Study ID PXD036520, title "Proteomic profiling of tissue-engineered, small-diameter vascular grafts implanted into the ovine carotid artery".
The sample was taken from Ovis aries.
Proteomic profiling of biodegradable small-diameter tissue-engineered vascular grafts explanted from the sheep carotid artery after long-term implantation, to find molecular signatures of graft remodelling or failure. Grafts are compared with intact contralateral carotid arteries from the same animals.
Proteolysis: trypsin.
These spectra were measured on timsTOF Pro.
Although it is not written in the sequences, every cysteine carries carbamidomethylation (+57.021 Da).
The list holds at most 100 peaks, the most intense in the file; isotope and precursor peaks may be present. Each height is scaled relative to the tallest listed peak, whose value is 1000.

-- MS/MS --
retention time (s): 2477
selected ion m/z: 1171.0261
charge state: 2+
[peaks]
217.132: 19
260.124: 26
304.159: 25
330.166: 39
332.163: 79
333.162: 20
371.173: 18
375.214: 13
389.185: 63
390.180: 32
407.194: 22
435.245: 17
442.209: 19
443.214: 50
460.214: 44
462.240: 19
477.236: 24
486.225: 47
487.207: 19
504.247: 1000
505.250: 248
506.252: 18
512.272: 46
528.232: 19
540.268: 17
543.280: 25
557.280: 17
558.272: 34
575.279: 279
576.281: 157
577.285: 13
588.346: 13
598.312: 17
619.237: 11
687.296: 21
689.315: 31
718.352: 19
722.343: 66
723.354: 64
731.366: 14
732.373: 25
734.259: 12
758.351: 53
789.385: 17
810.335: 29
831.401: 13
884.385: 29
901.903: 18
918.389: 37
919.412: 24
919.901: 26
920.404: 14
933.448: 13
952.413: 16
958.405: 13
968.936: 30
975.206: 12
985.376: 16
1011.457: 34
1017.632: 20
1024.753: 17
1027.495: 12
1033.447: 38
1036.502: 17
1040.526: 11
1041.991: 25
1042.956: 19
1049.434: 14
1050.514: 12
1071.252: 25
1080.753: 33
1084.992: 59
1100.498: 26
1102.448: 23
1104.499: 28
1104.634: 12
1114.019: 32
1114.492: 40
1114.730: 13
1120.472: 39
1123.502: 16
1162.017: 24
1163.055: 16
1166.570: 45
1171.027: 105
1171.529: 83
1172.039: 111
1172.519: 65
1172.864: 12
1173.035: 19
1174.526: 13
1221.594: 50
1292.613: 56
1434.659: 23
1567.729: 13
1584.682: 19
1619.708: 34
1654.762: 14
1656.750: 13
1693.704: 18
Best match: TVEEVEACMAGQDKAFAPFSGP
Estimated confidence: confident
Elemental formula: C101H153N25O35S2; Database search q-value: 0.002; Measured neutral mass: 2340.038 Da; Termini: one end was not made by the enzyme
Identified fragments: y5 at 504.247, y6 at 575.279, y5 13C at 505.250, y6 13C at 576.281, parent++ 13C2 at 1172.039, parent++ at 1171.027, parent++ 13C at 1171.529, internal PFS at 332.163, y7 at 722.343, y4-H2O at 389.185, b20++ at 1084.992, y13 at 1292.613, b7 at 758.351, y12 at 1221.594, y5-H2O at 486.225, b3 at 330.166, b10 at 1120.472, b8 at 918.389, b15 at 1619.708, b5 at 558.272, b21-H2O++ at 1104.499, y3 at 260.124, b17++ at 919.412, parent-H2O++ at 1162.017, b10-H2O at 1102.448, y4 at 407.194, internal EEVE at 487.207, y5 13C2 at 506.252, b5-H2O at 540.268, y6-H2O at 557.280, y10 at 1036.502, y16 at 1654.762, b9 at 1049.434, y6 13C2 at 577.285